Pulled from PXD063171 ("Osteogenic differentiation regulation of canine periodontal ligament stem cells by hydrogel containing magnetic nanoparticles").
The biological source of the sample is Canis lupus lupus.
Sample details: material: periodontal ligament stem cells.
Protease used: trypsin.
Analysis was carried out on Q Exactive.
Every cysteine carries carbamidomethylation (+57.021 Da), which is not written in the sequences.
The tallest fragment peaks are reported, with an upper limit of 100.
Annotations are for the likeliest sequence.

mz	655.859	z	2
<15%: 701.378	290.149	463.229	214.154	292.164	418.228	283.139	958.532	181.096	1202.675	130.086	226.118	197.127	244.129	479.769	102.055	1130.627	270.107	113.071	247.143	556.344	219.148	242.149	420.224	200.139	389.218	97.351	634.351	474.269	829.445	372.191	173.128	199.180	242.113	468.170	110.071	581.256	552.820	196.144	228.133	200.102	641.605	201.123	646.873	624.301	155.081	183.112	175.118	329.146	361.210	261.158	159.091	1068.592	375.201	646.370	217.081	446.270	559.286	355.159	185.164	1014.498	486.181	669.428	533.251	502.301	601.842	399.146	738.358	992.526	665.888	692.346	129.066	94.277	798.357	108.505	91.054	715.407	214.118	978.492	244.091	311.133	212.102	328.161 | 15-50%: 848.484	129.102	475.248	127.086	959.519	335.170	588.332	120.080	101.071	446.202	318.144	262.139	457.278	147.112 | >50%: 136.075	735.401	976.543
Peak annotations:
- y1 +K, 147.112
- y2 +D, 262.139
- y3 +V, 361.210
- y4 +G, 418.228
- y5 +G, 475.248
- y6 +L, 588.332
- y7 +F, 735.401
- y8 +I, 848.484
- y9 +Q, 976.543
- b2 +YK(+43.01), 335.170
- b3 +Q, 463.229
- y1-H2O, 129.102
- y1-NH3, 130.086
- y2-H2O, 244.129
- y9-H2O, 958.532
- y9-NH3, 959.519
- y9-H2O 2+, 479.769
- y10-NH3, 1130.627
- b2-NH3, 318.144
- b3-NH3, 446.202
- b4-NH3, 559.286
- int(GGV), 214.118
- int(QI-CO), 214.154
- int(LGG), 228.133
- int(QI), 242.149
- int(IF), 261.158
- int(GGVD), 329.146
- int(FLGG), 375.201
- int(QIF), 389.218
- int(QIFL), 502.301
- imm Q, 101.071
- imm F, 120.080
- imm Y, 136.075
Hits:
* YK(+43.01)QIFLGGVDK (very likely)
PTMs: carbamylation on K2; Bond coverage: 9 of 10; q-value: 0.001; Observed mass: 1309.703 Da; Residues whose order the peaks leave open: Y1-K2